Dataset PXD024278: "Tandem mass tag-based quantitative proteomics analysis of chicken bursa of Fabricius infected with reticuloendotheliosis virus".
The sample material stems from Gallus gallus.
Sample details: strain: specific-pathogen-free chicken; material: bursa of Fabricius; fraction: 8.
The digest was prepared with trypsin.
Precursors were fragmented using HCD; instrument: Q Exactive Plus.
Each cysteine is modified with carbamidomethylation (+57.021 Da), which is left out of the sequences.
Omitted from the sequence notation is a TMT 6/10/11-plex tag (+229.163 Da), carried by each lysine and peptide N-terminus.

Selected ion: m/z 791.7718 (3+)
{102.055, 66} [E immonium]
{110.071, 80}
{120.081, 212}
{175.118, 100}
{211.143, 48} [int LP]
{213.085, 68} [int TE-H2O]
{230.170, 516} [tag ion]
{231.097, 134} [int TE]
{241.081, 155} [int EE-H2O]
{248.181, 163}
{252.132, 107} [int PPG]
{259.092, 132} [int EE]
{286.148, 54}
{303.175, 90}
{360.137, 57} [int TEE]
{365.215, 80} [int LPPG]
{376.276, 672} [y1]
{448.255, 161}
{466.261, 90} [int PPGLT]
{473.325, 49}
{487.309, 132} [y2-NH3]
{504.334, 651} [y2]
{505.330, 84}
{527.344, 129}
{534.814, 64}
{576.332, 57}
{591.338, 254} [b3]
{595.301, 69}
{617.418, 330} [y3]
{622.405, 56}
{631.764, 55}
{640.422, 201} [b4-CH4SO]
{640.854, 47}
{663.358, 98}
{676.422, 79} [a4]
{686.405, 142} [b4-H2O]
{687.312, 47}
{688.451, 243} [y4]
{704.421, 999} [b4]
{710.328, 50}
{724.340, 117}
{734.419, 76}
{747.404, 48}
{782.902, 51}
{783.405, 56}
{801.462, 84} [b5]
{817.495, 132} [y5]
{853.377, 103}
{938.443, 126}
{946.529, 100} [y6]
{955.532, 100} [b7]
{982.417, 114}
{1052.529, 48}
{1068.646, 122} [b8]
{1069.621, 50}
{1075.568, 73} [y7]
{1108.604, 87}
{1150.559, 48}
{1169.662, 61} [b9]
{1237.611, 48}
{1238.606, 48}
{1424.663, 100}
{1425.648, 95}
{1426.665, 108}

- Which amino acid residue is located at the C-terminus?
  K, lysine.

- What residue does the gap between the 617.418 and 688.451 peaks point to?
  That is a gap of 71.033, so it matches alanine (A) (residue mass 71.037).

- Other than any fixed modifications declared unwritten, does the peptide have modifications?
  Yes, namely oxidation on M1.

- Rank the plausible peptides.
  M[Oxidation]LTLPPGLTEEEEALQK
Estimated confidence: confident

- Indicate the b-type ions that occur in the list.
  b3, b4, b5, b7, b8 and b9.